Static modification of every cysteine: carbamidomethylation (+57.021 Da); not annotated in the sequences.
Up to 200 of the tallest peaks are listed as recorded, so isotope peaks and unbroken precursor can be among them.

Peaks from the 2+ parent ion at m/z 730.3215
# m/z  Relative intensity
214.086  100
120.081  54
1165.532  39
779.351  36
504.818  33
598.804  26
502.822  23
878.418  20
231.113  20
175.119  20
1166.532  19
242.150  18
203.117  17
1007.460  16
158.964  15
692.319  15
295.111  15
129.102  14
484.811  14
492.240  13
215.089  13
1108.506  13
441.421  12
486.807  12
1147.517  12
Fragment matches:
120.081 imm(F)
175.119 y1
231.113 b2-CH4SO
295.111 b2
492.240 y4
692.319 y6
779.351 y7
878.418 y8
1007.460 y9
1108.506 y10
1147.517 y11-H2O
1165.532 y11
1166.532 y11 13C
Top candidate: FM[Oxidation]GTEVSAESTER, 0.99
Modifications: oxidation on M2 | Molecular formula: C59H94N16O25S | Monoisotopic mass: 1458.6297 Da | Mass error: -0.8 ppm | Cleavages seen: 8 of 12 | Protein's organism: Rattus norvegicus

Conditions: Sample: Rattus norvegicus. Scent marks, urine or clitoral gland extracts diluted in 25 mM ammonium bicarbonate, in-solution trypsin digestion; nanoLC C18 (50 cm) 3-40% acetonitrile gradient, Q Exactive or Q Exactive HF, DDA top-10 HCD, label-free quantification. Digestion: trypsin.